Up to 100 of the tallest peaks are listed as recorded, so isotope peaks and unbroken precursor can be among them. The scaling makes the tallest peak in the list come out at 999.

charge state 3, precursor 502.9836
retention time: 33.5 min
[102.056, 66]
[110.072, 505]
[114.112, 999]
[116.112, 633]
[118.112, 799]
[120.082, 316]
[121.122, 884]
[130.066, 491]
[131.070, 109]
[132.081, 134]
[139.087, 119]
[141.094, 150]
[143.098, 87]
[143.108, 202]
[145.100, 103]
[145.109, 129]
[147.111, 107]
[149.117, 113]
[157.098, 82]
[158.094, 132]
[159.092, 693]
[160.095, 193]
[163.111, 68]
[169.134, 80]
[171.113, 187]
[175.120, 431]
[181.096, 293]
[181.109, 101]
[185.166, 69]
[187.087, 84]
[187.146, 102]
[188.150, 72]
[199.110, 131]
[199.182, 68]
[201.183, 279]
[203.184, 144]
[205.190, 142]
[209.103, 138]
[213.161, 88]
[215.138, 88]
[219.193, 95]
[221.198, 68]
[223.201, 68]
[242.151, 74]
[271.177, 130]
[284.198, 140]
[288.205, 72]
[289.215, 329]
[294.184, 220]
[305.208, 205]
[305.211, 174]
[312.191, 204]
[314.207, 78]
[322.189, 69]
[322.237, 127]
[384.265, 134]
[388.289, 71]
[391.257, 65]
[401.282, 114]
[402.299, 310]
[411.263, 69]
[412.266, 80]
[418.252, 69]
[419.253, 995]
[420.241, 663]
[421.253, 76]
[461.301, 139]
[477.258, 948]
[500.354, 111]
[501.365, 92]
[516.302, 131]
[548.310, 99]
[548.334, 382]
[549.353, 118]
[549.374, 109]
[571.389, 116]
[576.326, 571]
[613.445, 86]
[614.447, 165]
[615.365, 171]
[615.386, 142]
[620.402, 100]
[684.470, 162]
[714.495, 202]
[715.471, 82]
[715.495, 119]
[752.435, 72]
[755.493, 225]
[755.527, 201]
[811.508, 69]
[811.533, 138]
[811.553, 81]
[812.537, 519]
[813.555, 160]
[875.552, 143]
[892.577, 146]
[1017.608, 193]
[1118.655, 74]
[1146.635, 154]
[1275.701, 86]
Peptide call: [iTRAQ8plex]-NPVHAIGLLLR 0.99
Calculated monoisotopic mass: 1505.9349 Da
Mass error: -3.9 ppm
Explained intensity: 37%
Bond coverage: 9 of 10
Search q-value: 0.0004
Protein's organism: Felis catus
Precursor neutral mass: 1505.929 Da
What each peak is:
110.072  imm(H)
114.112  reporter ion
116.112  reporter ion
118.112  reporter ion
121.122  reporter ion
158.094  y1-NH3
175.120  y1
242.151  AIG internal
271.177  y2-NH3
284.198  IGL internal
288.205  y2
305.211  intact tag
322.189  HAI internal
384.265  y3-NH3
391.257  a1
401.282  y3
419.253  b1
421.253  VHAI internal
516.302  b2
571.389  y5
615.386  b3
684.470  y6
752.435  b4
755.527  y7
875.552  y8-NH3
892.577  y8

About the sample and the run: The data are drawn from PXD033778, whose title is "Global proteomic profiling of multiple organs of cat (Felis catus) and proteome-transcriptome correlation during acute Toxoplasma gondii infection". Organism(s): Felis catus. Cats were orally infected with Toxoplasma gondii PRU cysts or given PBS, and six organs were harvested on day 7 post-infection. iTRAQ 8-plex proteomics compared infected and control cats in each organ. Experimental condition: time: 7 days post-infection. Peptides were produced with trypsin as the protease. Run on TripleTOF 5600.